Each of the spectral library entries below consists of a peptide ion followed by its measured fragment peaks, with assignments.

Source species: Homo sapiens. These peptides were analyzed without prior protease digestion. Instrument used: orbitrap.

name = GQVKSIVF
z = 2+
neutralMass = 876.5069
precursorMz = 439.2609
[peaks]
110.07 [5]
113.06 [3]
120.08 [100] Imm-F
129.07 [5]
129.10 [36]
132.10 [7]
145.10 [4]
166.09 [31] y1
169.06 [5] b2-NH3
173.13 [3] internal-SI-CO
183.15 [3]
184.07 [19]
186.09 [16] b2
191.12 [10]
201.12 [4] internal-SI
227.03 [3]
227.04 [5]
240.13 [11]
243.13 [6]
269.16 [3]
271.14 [9]
285.16 [7] b3
341.12 [4]
351.18 [5]
358.21 [4]
363.15 [3]
396.10 [7]
421.09 [6]
421.19 [5]
428.29 [3] internal-VKSI
431.26 [6]
455.33 [6]
464.26 [3]
482.27 [7] b5-H2O
500.28 [10] b5
537.28 [3]
545.34 [4]
585.37 [4] a6
595.36 [6] b6-H2O
613.37 [4] b6
Conf.: 98%

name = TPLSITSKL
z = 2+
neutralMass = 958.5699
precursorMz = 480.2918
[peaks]
120.08 [5]
129.10 [100]
132.10 [14] y1
133.09 [7]
136.08 [6]
153.10 [5]
171.11 [35] a2
173.13 [8] internal-LS-CO
183.15 [41] internal-PL-CO
199.11 [23] b2
201.12 [13] internal-LS
211.14 [14] internal-PL
216.13 [31] internal-SK
260.20 [21] y2
280.17 [7] internal-PLS-H2O
284.16 [9] internal-SIT-H2O
294.18 [6] b3-H2O
296.20 [5]
298.18 [18] internal-PLS
302.17 [8] internal-SIT
312.19 [8] b3
317.18 [10] internal-TSK
347.23 [15] y3
371.19 [7]
373.23 [5]
381.21 [12] b4-H2O
393.25 [5]
395.24 [6]
399.22 [8] b4
405.15 [5]
448.28 [17] y4
494.30 [8] b5-H2O
535.31 [6]
561.36 [6] y5
627.30 [17]
630.38 [7] y6-H2O
648.39 [42] y6
712.39 [11]
761.48 [22] y7
858.53 [16] y8
Conf.: 99%

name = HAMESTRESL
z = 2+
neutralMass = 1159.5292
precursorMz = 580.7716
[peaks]
110.07 [100] Imm-H
120.08 [5]
136.08 [3]
136.09 [6]
138.07 [4]
143.00 [4]
164.08 [5]
181.11 [35] a2
185.01 [7]
203.08 [3] internal-AM
209.10 [40] b2
241.13 [3]
249.04 [3]
268.06 [4]
309.06 [8]
322.13 [12] b3-H2O
328.08 [37]
328.16 [3]
345.09 [3]
425.21 [2]
520.16 [6]
533.10 [6]
564.29 [7]
619.13 [12]
653.14 [39]
691.17 [4]
692.36 [15] y6
708.32 [3]
777.35 [3]
803.39 [3] y7-H2O
821.40 [16] y7
839.36 [17]
910.39 [16]
934.43 [3] y8-H2O
952.44 [69] y8
1023.48 [84] y9
1029.44 [4] b9
1047.45 [7]
1142.52 [5]
1160.54 [10] p
Conf.: 99%

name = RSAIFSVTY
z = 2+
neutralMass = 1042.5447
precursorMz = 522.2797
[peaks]
110.07 [32]
120.08 [86] Imm-F
129.10 [22]
133.09 [18]
136.08 [71] Imm-Y
147.11 [9]
165.05 [26]
166.09 [30]
173.13 [13] internal-VT-CO
182.08 [46] y1
183.15 [8]
184.07 [6]
201.12 [7] internal-VT
203.08 [10]
203.12 [7]
211.14 [7]
237.12 [19]
260.20 [7]
283.13 [23] y2
322.68 [6] b6-H2O²⁺
357.25 [24]
410.23 [10]
428.26 [17] b4
532.29 [8]
547.33 [11] a5
567.39 [10]
575.33 [20] b5
634.37 [25] a6
644.35 [37] b6-H2O
648.35 [6]
662.36 [56] b6
692.30 [7]
733.44 [100] a7
761.43 [19] b7
784.42 [11]
795.43 [6]
812.41 [10]
834.48 [15] a8
862.48 [7] b8
950.49 [10]
Conf.: 99%

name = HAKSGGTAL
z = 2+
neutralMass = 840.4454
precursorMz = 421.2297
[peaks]
110.07 [100] Imm-H
129.10 [17]
132.10 [48] y1
136.06 [7]
145.10 [5] internal-TA-CO
157.10 [13]
157.13 [7]
173.09 [6] internal-TA
181.11 [18] a2
203.14 [23] y2
209.10 [41] b2
227.03 [6]
297.16 [7]
303.14 [6]
319.67 [12]
332.68 [26]
337.20 [6] b3
337.67 [7]
346.68 [15] b8-H2O²⁺
403.16 [13]
413.21 [7]
439.84 [9]
459.30 [8]
474.27 [9]
484.25 [6]
502.26 [6]
530.34 [26]
538.27 [12] b6
545.30 [7]
564.29 [17]
603.30 [24]
611.33 [32] a7
621.31 [96] b7-H2O
627.39 [38]
639.32 [12] b7
647.32 [21]
657.37 [22]
682.36 [63] a8
692.35 [9] b8-H2O
710.36 [10] b8
Conf.: 99%

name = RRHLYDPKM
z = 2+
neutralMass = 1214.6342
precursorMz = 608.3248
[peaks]
110.07 [5] Imm-H
115.09 [1]
129.10 [16]
136.08 [4] Imm-Y
203.08 [2]
225.64 [1]
226.16 [11] internal-PK
227.03 [1]
244.17 [2]
271.19 [2]
278.15 [6] y2
375.21 [7] y3
433.24 [3] b3-NH3
529.24 [2] internal-HLYD
542.84 [1]
546.33 [3] b4-NH3
586.88 [2]
675.36 [2]
681.39 [1]
698.42 [4] a5
709.39 [3] b5-NH3
726.42 [6] b5
727.40 [2]
743.44 [9]
752.43 [1]
769.46 [18]
782.39 [4]
799.42 [4]
807.39 [2]
823.43 [1] b6-H2O
824.42 [30] b6-NH3
841.44 [100] b6
986.53 [2]
1066.59 [2] b8
1083.54 [2]
1084.60 [2]
1101.55 [4]
1179.40 [1]
1197.75 [6]
1215.65 [9]
Conf.: 99%